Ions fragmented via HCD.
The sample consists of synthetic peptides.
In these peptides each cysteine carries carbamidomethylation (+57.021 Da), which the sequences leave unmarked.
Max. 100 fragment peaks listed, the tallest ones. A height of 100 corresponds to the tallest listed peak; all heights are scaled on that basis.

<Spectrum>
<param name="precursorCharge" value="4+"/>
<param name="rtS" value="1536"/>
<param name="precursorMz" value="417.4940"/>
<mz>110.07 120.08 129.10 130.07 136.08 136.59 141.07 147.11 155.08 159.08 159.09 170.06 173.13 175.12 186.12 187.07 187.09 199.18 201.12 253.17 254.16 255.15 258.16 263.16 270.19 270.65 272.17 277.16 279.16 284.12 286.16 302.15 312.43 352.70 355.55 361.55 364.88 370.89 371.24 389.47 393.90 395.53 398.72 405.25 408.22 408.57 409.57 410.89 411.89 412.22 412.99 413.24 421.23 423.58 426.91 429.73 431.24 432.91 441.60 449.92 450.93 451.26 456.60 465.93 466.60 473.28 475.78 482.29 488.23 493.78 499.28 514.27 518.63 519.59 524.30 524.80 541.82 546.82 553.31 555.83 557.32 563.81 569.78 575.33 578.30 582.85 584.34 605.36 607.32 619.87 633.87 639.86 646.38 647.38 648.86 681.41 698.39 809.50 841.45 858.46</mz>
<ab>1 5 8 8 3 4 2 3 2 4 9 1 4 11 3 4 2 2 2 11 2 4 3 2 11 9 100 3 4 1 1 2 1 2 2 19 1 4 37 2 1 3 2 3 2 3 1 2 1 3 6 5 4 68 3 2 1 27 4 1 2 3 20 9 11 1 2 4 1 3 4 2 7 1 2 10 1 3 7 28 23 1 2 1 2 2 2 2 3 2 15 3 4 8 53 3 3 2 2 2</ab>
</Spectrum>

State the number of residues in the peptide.
Residue count: 14.

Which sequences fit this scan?
LRPGEKKPGFWVPR, confident, 99%

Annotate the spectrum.
120.08: imm F, 136.59: y2²⁺, 155.08: internal-PG, 159.08: internal-GE-CO, 159.09: imm W, 175.12: y1, 186.12: y3²⁺, 187.07: internal-GE, 253.17: b2-NH3, 254.16: y2-H2O, 255.15: y2-NH3, 258.16: internal-WV-CO, 270.19: b2, 270.65: y4-NH3²⁺, 272.17: y2, 277.16: b5²⁺, 279.16: y4²⁺, 284.12: internal-PGE, 286.16: internal-WV, 302.15: internal-PGF, 352.70: y5²⁺, 370.89: b10³⁺, 371.24: y3, 405.25: b7²⁺, 412.99: precursor-H2O⁴⁺, 413.24: precursor-NH3⁴⁺, 429.73: y7²⁺, 432.91: b11³⁺, 465.93: b12³⁺, 466.60: y12³⁺, 473.28: b9-H2O²⁺, 482.29: b9²⁺, 488.23: internal-PGFW, 493.78: y8²⁺, 518.63: y13³⁺, 546.82: b10-H2O²⁺, 553.31: b5, 555.83: b10²⁺, 557.32: y4, 639.86: b11-H2O²⁺, 648.86: b11²⁺, 681.41: b6, 698.39: b12²⁺, 809.50: b7, 858.46: y7

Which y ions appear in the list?
y1, y2, y3, y4, y5, y7, y8, y12 and y13.

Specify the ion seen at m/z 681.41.
mz=681.41; ion=b6; description=the first 6 residues (LRPGEK), charge 1+

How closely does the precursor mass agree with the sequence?
Expected m/z 417.4940; deviation +0.1 ppm.